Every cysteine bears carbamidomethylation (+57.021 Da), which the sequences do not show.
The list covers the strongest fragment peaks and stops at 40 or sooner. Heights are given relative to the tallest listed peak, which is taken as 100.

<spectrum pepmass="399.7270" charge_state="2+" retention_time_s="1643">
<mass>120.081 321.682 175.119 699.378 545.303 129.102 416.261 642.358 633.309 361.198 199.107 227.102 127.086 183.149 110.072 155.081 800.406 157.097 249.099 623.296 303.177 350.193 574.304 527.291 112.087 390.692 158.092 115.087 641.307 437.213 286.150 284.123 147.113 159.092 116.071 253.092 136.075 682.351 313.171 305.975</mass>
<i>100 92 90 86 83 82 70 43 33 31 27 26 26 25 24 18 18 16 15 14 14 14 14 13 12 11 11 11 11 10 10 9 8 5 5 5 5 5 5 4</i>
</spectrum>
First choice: VGPELQR
Probability: 99%
Lower-ranked matches: none in contention
Modifications: none
Calculated monoisotopic mass: 797.4396 Da
Mass error: -0.1 ppm
Intensity explained: 68%
Backbone bonds with an ion: 6 of 6
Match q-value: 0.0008
Source protein: Xaa-Pro aminopeptidase 2 (XPNPEP2, O43895)
Measured neutral mass: 797.439 Da
Fragment ions: 321.68 is y5++ | 175.12 is y1 | 699.38 is y6 | 545.30 is y4 | 129.10 is a2 | 416.26 is y3 | 642.36 is y5 | 199.11 is int PE-CO | 227.10 is int PE | 127.09 is int GP-CO | 155.08 is int GP | 157.10 is b2 | 303.18 is y2 | 350.19 is y6++ | 527.29 is y4-H2O | 112.09 is imm R-NH3 | 158.09 is y1-NH3 | 286.15 is y2-NH3 | 284.12 is int GPE | 682.35 is y6-NH3 | 313.17 is y5-NH3++

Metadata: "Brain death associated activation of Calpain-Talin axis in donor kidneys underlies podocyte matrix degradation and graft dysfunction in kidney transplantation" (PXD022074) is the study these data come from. The sample analysed here came from Homo sapiens. Digestion enzyme: trypsin. Recorded on Q Exactive HF.